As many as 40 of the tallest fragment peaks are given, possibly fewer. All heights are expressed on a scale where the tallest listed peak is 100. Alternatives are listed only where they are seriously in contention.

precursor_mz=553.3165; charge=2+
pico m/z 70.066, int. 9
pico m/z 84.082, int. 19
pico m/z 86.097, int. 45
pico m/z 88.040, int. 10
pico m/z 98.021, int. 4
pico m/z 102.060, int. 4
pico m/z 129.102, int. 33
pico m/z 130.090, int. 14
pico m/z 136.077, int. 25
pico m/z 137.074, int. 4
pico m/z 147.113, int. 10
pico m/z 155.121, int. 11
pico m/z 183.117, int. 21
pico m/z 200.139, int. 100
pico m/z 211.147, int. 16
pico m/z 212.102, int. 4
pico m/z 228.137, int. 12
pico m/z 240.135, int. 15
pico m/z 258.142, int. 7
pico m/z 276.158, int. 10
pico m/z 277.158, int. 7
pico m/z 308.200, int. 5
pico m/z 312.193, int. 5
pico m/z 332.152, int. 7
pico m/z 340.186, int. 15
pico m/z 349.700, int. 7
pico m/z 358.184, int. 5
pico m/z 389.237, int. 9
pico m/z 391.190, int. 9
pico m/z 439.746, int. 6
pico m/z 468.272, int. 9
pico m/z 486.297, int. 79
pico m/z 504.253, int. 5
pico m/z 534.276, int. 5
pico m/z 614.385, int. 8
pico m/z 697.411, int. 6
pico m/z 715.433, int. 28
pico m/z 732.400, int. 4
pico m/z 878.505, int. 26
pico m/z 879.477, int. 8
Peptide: NLYTKPLEK (confidence 0.99)
PTMs: none
Theoretical neutral mass: 1104.6179 Da
Mass error: +0.5 ppm
Explained intensity: 81%
Species: Apis mellifera
Stretches of unproven order: N1-L2
Fragment assignments:
pico m/z 70.066, int. 9 (immonium P)
pico m/z 84.082, int. 19 (immonium K-NH3)
pico m/z 86.097, int. 45 (immonium L/I)
pico m/z 88.040, int. 10 (none)
pico m/z 98.021, int. 4 (none)
pico m/z 102.060, int. 4 (none)
pico m/z 129.102, int. 33 (y1-H2O)
pico m/z 130.090, int. 14 (y1-NH3)
pico m/z 136.077, int. 25 (immonium Y)
pico m/z 137.074, int. 4 (none)
pico m/z 147.113, int. 10 (y1)
pico m/z 155.121, int. 11 (none)
pico m/z 183.117, int. 21 (none)
pico m/z 200.139, int. 100 (a2)
pico m/z 211.147, int. 16 (int(PL))
pico m/z 212.102, int. 4 (none)
pico m/z 228.137, int. 12 (b2)
pico m/z 240.135, int. 15 (none)
pico m/z 258.142, int. 7 (y2-H2O)
pico m/z 276.158, int. 10 (y2)
pico m/z 277.158, int. 7 (int(LY))
pico m/z 308.200, int. 5 (none)
pico m/z 312.193, int. 5 (none)
pico m/z 332.152, int. 7 (none)
pico m/z 340.186, int. 15 (int(PLE))
pico m/z 349.700, int. 7 (y6-NH3^2)
pico m/z 358.184, int. 5 (none)
pico m/z 389.237, int. 9 (y3)
pico m/z 391.190, int. 9 (b3)
pico m/z 439.746, int. 6 (y7^2)
pico m/z 468.272, int. 9 (y4-H2O)
pico m/z 486.297, int. 79 (y4)
pico m/z 504.253, int. 5 (none)
pico m/z 534.276, int. 5 (none)
pico m/z 614.385, int. 8 (y5)
pico m/z 697.411, int. 6 (y6-H2O)
pico m/z 715.433, int. 28 (y6)
pico m/z 732.400, int. 4 (none)
pico m/z 878.505, int. 26 (y7)
pico m/z 879.477, int. 8 (none)

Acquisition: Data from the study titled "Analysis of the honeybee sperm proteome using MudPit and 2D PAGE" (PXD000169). The sample comes from Apis mellifera. Sample details: material: sperm; time: adult male, 2-3 weeks after emergence; method: MudPIT, strong cation exchange then C18, Agilent QTOF. Digestion: trypsin.